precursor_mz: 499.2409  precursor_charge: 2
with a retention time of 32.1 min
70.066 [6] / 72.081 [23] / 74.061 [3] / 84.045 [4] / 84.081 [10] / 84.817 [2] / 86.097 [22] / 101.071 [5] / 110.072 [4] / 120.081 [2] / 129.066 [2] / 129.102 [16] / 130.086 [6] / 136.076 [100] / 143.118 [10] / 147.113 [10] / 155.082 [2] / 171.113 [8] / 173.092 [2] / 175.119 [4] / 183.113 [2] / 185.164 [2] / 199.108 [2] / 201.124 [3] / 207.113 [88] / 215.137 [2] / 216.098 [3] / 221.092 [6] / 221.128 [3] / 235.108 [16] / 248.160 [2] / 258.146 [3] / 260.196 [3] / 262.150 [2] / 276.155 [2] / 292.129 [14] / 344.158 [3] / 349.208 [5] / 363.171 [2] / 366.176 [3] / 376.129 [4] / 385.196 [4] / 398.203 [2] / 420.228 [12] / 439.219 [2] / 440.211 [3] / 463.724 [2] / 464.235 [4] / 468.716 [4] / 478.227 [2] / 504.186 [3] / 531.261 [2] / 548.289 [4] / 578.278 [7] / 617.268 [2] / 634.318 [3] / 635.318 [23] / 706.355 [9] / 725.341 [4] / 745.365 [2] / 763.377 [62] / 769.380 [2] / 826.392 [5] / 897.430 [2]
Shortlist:
  AYGASQC(cam)LK	0.99
PTMs: carbamidomethylation on C7
Chemical formula: C42H68N12O14S
Calculated mass: 996.4699 Da
Mass error: -2.6 ppm
Share of listed intensity explained: 74%
Bonds covered: 8 of 8
Stretches of unproven order: none
Fragment ions: [(136.076, "immonium Y"), (207.113, "a2"), (763.377, "y7"), (635.318, "y5"), (86.097, "immonium L/I"), (129.102, "y1-H2O"), (235.108, "b2"), (292.129, "b3"), (420.228, "y3"), (84.081, "immonium K-NH3"), (147.113, "y1"), (706.355, "y6"), (221.092, "int. YG"), (130.086, "y1-NH3"), (101.071, "immonium Q"), (548.289, "y4"), (84.045, "immonium Q-NH3"), (376.129, "int. SQC(cam)"), (216.098, "int. SQ"), (260.196, "y2"), (344.158, "int. GASQ"), (129.066, "int. GA"), (531.261, "y4-NH3"), (745.365, "y7-H2O"), (463.724, "y8++")]
Likely also present: VATFNDTTK/2 at m/z 498.75, with b2 171.113, y2 248.160, y3 349.208, y4 464.235, y5 578.278, y6 725.341, y7 826.392, y8 897.430

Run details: The sample originates from Segatella baroniae B14. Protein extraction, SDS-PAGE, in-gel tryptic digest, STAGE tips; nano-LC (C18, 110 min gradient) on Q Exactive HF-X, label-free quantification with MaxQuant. The sample: strain: B14; material: cells; medium: M2-B. The peptides come from proteins digested with trypsin. Precursors were fragmented using HCD.